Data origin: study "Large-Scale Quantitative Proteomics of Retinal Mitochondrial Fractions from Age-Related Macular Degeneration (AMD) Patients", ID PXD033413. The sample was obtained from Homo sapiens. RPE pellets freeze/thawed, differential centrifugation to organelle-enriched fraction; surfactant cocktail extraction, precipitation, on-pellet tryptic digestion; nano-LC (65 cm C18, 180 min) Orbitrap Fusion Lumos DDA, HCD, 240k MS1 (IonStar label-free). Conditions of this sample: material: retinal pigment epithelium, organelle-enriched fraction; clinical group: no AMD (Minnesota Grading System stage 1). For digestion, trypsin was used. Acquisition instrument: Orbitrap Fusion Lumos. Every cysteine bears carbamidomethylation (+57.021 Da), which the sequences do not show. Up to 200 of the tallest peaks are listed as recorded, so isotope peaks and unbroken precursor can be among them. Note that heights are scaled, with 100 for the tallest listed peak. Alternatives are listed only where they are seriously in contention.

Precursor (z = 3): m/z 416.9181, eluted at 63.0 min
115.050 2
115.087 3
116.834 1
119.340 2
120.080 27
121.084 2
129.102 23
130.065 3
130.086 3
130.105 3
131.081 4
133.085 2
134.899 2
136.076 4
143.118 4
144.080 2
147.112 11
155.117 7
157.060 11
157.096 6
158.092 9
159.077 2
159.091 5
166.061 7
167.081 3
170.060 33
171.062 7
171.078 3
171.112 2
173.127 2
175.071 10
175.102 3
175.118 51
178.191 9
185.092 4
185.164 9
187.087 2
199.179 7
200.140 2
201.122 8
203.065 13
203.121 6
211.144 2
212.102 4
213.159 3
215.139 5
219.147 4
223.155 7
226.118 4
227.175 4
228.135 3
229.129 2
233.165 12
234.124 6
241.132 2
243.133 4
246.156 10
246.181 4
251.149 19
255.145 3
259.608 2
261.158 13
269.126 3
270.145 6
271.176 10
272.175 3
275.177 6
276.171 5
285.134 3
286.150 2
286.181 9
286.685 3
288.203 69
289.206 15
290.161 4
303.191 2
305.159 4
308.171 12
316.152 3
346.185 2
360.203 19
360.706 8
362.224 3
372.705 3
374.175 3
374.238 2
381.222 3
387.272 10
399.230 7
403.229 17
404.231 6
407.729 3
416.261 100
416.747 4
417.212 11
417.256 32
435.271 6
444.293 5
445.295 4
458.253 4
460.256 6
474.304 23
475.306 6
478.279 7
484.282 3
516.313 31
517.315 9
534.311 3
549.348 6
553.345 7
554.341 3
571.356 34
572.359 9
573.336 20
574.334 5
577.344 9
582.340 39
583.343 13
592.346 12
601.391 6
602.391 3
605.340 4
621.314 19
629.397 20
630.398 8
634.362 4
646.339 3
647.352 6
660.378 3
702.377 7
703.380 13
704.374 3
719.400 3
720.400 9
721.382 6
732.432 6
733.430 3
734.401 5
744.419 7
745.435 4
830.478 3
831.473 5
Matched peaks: {"288.203": "y2", "175.118": "y1", "571.356": "y5", "474.304": "y4", "289.206": "y2 13C", "308.171": "b3", "271.176": "y2-NH3", "387.272": "y3", "577.344": "b6", "286.181": "y5 2+", "572.359": "y5 13C", "158.092": "y1-NH3", "553.345": "y5-H2O", "478.279": "b5", "475.306": "y4 13C", "549.348": "a6", "290.161": "b3-H2O", "143.118": "a2", "660.378": "b7-H2O", "286.685": "y5 2+ 13C", "171.112": "b2"}
Interpretation: GLHLGVTPSVIR (0.99)
PTMs: none; Intensity explained: 24%; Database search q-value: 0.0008; Residues whose order the peaks leave open: G1-L2, L4-G5